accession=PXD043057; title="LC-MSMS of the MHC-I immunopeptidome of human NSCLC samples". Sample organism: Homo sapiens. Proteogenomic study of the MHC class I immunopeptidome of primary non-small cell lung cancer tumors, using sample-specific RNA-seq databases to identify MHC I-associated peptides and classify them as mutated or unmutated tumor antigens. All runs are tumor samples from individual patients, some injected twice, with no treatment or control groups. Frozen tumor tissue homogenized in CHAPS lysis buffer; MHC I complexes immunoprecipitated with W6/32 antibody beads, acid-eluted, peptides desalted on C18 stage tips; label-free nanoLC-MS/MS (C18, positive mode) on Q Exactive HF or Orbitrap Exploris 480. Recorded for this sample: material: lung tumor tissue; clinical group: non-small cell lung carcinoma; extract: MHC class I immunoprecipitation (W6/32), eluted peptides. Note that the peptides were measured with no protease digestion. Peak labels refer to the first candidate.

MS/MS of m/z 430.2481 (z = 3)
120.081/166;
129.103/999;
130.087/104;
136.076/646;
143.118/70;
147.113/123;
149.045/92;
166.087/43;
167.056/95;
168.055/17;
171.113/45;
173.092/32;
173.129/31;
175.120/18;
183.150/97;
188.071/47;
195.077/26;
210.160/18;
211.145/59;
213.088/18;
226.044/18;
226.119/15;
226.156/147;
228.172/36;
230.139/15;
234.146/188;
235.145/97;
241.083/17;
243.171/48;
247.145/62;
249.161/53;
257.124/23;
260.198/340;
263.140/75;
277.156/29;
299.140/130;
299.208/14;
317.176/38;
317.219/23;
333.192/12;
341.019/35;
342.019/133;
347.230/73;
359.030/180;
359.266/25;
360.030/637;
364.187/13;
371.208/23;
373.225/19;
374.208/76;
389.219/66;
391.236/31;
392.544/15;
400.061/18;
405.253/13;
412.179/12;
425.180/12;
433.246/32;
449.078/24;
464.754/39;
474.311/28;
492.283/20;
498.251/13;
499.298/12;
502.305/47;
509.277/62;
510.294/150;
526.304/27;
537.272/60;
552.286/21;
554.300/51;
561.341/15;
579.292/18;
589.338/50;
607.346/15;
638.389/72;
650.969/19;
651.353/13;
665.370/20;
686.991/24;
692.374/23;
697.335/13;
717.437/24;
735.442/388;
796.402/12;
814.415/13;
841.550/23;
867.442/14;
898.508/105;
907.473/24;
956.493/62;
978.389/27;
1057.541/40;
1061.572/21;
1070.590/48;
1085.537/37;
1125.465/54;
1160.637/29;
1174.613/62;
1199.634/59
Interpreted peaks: y1-H2O 129.103, imm Y 136.076, y6 735.442, y2 234.146, y4 510.294, y1 147.113, y7 898.508, y1-NH3 130.087, b3-NH3 374.208, y3 347.230, y5 638.389, YPK internal 389.219, b4-NH3 537.272, b2-NH3 211.145, b4 554.300, PKYLS internal 589.338, PKYL internal 502.305, b5-H2O++ 317.176, b2 228.172, b3 391.236, y9 1160.637, a4 526.304, y6-H2O 717.437, y8 1061.572, YYPK internal 552.286, y4-H2O 492.283, b3-H2O 373.225, b2-H2O 210.160, b5 651.353, YLS internal 364.187, KYL internal 405.253
Candidate: KVYYPKYLSK
Posterior probability: 0.99
Molecular formula: C64H97N13O15
Calculated mass: 1287.7227 Da
Mass error: -0.2 ppm
Bonds covered: 9 of 9
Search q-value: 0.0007
From protein: Motile sperm domain-containing protein 2 (MOSPD2, Q8NHP6)
Position in protein: 172-181
Protein's organism: Homo sapiens
Precursor neutral mass: 1287.722 Da